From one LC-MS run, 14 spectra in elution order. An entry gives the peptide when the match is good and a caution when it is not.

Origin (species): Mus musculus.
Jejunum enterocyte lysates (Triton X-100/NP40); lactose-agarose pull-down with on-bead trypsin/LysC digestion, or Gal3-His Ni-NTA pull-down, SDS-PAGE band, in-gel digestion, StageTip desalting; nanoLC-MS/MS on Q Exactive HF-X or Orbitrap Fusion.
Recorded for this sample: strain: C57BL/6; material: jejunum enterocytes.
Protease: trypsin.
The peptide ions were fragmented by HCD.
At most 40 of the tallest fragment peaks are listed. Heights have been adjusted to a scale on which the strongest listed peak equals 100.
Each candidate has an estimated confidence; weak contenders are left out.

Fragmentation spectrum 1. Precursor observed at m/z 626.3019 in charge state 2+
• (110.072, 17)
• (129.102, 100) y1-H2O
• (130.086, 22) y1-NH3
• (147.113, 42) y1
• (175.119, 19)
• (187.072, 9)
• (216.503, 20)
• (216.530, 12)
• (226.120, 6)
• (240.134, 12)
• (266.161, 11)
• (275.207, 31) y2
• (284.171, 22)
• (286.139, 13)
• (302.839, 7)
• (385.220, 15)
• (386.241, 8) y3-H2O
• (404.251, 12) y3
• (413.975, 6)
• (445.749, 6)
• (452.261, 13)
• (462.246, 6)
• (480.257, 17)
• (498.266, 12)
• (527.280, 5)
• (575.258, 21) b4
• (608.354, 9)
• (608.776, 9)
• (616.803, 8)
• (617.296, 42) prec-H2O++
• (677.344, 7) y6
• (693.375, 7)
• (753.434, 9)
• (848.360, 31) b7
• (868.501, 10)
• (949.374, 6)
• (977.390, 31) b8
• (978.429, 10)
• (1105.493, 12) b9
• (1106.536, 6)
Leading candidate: (ac)-RFNDGTDEKK 0.30; or something unlisted 0.70

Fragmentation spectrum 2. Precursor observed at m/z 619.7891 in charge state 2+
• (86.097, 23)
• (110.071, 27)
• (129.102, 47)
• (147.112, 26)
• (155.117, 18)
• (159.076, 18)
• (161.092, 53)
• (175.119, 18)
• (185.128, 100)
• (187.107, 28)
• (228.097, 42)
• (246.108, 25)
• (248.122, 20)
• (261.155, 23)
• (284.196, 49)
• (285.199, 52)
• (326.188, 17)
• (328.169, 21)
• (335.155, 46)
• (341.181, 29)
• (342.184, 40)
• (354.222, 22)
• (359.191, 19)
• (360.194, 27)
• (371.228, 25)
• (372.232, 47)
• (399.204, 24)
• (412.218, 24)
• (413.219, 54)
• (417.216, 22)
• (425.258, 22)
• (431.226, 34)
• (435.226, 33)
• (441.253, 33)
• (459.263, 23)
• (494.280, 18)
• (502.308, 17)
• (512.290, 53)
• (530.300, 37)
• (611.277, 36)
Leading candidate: no reliable match

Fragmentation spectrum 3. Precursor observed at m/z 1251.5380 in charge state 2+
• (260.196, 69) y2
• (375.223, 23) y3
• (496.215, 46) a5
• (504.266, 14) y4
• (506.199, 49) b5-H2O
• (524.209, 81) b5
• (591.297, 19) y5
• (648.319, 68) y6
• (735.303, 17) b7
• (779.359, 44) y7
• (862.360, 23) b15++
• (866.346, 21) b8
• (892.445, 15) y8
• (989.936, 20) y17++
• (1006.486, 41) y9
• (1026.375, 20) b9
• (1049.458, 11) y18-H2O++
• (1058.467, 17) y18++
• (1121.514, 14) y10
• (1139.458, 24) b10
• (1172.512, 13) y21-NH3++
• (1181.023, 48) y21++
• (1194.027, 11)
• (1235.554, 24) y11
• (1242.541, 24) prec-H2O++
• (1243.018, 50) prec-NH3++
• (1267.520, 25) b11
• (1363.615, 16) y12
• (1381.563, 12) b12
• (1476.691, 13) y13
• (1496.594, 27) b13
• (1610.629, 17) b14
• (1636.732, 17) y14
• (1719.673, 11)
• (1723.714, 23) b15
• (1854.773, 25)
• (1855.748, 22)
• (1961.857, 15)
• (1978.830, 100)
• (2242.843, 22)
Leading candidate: (+26)-DGTSHPNMC(cam)LQNDNLMGSEDLK 0.40; or something unlisted 0.60

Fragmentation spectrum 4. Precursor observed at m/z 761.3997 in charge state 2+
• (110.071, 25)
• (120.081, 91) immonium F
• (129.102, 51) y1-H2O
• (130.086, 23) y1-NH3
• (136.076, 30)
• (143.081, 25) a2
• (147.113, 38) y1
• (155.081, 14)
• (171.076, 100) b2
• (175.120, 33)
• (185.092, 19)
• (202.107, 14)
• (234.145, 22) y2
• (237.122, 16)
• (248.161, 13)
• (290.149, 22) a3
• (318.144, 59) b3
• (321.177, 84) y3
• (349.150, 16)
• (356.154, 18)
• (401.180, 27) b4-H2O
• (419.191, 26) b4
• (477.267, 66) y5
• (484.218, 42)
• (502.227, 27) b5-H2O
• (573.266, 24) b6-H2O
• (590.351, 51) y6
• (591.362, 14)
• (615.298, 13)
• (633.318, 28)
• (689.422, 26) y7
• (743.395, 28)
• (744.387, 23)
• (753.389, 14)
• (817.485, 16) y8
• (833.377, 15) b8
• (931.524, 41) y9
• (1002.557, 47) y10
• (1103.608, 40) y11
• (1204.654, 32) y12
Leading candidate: (+26)-SGFTTANQVLGVSSK 0.85; or something unlisted 0.15
Cleavages seen: 12 of 14
From protein: Microsomal triglyceride transfer protein large subunit (Mttp, O08601)
Protein positions: 199-213

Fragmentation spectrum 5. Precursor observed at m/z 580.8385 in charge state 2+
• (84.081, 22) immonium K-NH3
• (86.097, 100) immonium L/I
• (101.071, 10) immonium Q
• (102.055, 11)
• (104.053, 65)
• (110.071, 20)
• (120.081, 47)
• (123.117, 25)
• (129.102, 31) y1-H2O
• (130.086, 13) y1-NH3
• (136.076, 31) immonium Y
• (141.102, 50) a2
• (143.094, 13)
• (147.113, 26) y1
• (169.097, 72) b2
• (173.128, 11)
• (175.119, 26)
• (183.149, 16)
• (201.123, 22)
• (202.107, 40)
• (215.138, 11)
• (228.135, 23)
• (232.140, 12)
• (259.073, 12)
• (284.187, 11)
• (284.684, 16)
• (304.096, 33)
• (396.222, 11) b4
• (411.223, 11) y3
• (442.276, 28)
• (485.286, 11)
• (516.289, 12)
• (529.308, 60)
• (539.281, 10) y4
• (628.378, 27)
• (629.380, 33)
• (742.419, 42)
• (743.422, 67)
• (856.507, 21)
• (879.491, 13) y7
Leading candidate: (+26)-AAINLIQYTK 0.85; or something unlisted 0.15
Cleavages seen: 6 of 9
From protein: Myosin XVB (Myo15b, I7HPW8)
Protein positions: 2574-2583

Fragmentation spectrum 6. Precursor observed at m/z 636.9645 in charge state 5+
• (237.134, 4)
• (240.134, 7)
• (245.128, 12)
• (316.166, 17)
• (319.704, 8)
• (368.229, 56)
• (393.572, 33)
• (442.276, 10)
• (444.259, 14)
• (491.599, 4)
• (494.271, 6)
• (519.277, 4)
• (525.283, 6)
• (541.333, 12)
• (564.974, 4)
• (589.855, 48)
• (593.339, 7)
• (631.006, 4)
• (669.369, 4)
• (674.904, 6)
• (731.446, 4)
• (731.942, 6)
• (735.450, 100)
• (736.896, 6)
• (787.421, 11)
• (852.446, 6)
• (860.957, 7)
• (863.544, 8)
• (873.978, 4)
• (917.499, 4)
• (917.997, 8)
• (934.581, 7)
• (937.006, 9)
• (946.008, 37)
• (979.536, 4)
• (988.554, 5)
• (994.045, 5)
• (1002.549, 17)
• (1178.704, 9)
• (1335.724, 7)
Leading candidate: none found

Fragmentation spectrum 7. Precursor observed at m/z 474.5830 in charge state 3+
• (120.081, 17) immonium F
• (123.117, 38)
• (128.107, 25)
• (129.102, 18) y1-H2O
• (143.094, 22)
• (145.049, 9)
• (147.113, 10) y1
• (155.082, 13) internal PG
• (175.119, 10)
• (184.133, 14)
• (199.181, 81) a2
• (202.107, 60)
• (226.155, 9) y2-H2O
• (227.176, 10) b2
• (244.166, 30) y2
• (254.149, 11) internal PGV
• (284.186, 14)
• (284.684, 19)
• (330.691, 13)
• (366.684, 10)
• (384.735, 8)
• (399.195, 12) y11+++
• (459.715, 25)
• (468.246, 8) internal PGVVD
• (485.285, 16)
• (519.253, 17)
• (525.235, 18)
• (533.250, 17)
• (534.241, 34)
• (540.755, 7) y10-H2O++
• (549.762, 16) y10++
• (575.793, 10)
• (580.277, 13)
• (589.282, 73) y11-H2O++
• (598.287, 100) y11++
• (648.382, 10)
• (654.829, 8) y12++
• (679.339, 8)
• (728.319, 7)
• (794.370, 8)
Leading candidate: IIPGVVDGEFLPK with a calcium ion in place of two protons (+37.947 Da); the site is not settled 0.90
From protein: Pyrethroid hydrolase Ces2e (Ces2e, Q8BK48)
Protein positions: 309-321

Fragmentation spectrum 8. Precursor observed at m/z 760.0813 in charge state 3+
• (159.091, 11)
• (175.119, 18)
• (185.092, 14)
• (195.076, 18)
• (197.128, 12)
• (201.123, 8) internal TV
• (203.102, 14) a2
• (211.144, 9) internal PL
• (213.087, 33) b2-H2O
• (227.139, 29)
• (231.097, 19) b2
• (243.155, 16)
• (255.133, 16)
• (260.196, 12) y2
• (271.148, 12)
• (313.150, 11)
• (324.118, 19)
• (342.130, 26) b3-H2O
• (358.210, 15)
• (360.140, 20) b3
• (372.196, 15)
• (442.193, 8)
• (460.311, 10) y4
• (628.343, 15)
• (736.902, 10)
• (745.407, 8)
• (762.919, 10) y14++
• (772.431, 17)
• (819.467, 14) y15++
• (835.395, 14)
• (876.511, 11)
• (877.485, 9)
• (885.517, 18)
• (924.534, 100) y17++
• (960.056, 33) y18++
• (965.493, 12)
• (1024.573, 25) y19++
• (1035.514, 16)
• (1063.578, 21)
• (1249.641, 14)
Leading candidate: (ac)-STEAPLIIRPDSGNPLDTVLK 0.35; or something unlisted 0.65

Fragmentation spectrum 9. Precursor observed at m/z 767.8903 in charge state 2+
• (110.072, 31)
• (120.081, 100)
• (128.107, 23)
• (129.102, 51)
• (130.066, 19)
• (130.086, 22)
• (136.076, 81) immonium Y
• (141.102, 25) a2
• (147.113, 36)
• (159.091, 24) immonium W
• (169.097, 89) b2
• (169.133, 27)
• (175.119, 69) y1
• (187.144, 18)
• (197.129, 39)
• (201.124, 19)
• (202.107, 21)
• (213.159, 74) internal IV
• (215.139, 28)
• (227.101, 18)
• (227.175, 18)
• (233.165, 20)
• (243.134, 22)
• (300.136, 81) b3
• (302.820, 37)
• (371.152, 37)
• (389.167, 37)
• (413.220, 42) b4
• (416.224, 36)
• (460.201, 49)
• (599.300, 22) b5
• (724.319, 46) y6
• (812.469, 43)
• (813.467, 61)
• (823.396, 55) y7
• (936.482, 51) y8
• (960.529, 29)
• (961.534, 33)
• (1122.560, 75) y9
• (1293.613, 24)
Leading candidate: (+26)-AAMIWIVGEYAER 0.85; or something unlisted 0.15
Cleavages seen: 7 of 12

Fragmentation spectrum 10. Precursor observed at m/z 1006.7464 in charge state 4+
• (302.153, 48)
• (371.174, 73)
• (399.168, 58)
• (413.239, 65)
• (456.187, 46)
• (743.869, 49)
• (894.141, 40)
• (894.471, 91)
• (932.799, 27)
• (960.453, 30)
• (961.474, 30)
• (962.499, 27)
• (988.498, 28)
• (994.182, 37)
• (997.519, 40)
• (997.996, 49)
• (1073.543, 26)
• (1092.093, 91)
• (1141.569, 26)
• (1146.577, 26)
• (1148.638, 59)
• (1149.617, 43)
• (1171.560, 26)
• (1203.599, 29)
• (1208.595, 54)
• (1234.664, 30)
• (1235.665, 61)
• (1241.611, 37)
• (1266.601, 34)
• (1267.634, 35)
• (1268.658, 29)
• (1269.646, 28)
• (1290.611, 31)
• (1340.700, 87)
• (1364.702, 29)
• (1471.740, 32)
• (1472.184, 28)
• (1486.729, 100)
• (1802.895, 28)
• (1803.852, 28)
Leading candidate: not identified

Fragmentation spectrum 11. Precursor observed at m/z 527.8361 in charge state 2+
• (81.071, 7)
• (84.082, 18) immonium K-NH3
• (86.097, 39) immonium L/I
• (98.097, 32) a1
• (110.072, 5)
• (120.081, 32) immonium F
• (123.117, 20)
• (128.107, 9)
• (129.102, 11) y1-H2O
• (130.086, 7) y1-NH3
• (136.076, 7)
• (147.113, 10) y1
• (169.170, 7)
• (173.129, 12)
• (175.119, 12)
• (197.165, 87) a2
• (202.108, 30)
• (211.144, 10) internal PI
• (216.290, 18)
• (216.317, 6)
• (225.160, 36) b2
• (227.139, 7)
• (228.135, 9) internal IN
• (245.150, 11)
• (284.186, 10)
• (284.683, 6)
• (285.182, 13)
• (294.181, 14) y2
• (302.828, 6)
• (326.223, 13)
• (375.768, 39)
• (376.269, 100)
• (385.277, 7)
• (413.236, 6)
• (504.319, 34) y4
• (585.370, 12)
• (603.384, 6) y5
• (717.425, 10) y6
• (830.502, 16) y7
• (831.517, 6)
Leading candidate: (+26)-VVINVPIFK 0.80; or something unlisted 0.20

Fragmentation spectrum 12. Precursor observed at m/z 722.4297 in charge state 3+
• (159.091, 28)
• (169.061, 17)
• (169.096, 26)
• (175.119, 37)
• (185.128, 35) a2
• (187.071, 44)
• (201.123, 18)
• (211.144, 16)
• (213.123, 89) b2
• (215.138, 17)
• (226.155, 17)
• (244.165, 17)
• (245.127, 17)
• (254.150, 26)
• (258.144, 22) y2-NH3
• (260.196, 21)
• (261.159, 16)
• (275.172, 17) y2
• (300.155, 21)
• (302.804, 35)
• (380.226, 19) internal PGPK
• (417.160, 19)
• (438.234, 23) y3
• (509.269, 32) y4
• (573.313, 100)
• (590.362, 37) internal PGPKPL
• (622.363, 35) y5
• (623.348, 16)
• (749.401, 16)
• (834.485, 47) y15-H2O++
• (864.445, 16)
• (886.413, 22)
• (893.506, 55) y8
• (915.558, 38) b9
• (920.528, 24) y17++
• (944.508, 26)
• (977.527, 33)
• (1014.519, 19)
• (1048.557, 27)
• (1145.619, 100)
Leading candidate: (ac)-LGIPGPKPLPFLGTILAYQK 0.35; or something unlisted 0.65

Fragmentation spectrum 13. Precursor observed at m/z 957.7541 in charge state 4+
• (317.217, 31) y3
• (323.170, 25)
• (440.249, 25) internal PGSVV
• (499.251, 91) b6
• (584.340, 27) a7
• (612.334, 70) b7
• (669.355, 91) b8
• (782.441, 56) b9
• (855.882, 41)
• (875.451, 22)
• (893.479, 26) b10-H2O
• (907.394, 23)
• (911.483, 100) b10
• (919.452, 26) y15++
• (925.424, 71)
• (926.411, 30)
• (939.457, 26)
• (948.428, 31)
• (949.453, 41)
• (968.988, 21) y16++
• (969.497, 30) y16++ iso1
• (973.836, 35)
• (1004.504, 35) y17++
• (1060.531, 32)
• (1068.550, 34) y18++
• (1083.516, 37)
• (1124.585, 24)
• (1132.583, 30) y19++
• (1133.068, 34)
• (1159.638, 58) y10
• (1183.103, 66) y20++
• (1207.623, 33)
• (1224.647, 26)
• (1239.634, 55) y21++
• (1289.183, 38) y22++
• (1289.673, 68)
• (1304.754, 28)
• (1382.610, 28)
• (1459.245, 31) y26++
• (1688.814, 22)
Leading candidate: (+26)-IGTSGGIGLEPGSVVITQQAVNEC(cam)FKPEFEQIVLGK 0.35; or something unlisted 0.65

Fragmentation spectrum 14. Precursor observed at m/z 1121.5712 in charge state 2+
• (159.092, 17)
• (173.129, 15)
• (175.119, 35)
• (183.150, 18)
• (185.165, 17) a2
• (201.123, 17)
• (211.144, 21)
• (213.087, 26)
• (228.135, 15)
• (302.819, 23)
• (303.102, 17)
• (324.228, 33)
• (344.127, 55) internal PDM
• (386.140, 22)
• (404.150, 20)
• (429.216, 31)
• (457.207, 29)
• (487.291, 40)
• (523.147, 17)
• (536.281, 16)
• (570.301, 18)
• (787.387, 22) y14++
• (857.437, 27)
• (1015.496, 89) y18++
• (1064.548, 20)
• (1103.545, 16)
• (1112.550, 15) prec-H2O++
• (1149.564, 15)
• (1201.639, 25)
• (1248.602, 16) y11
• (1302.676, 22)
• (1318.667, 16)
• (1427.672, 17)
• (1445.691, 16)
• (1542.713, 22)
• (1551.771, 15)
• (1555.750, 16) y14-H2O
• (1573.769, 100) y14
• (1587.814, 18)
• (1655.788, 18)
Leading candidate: LVPDMIPEVVSEQVSSYLSK + a sodium ion in place of a proton (+21.982 Da) (site open) 0.30; or something unlisted 0.70